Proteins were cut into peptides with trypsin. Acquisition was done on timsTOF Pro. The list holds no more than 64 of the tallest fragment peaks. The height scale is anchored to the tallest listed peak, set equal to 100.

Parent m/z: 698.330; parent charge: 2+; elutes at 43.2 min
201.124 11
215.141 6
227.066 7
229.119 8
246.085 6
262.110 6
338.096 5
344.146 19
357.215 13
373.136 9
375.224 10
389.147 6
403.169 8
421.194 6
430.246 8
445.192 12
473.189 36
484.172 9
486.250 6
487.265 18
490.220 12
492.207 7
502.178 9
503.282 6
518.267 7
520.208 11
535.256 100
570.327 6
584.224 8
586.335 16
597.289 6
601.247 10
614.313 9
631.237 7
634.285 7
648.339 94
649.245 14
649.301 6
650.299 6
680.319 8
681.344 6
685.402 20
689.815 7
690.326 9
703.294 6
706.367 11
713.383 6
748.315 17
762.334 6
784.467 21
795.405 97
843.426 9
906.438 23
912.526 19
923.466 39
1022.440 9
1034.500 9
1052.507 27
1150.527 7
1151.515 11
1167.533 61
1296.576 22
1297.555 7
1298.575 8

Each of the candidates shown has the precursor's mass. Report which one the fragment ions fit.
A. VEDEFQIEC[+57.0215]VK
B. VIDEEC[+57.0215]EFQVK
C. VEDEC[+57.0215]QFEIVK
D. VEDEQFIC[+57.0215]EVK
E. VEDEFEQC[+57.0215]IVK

VEDEQFIC[+57.0215]EVK, listed as D. In terms of matched b and y ions, the counts are 10 for A, 1 for B, 7 for C, 13 for D and 7 for E.

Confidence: secure
Annotation: a2 (201.124); b2 (229.119); b3 (344.146); y3-H2O (357.215); internal DEQ (373.136); y3 (375.224); internal C[+57.0215]EV (389.147); internal FIC[+57.0215] (421.194); a4 (445.192); b4 (473.189); internal EDEQ (502.178); internal DEQF (520.208); y4 (535.256); b5-NH3 (584.224); b5 (601.247); y5 (648.339); p-NH3++ (689.815); b6 (748.315); y6 (795.405); y7-NH3 (906.438); y7 (923.466); y8-H2O (1034.500); y8 (1052.507); y9 (1167.533); y10 (1296.576)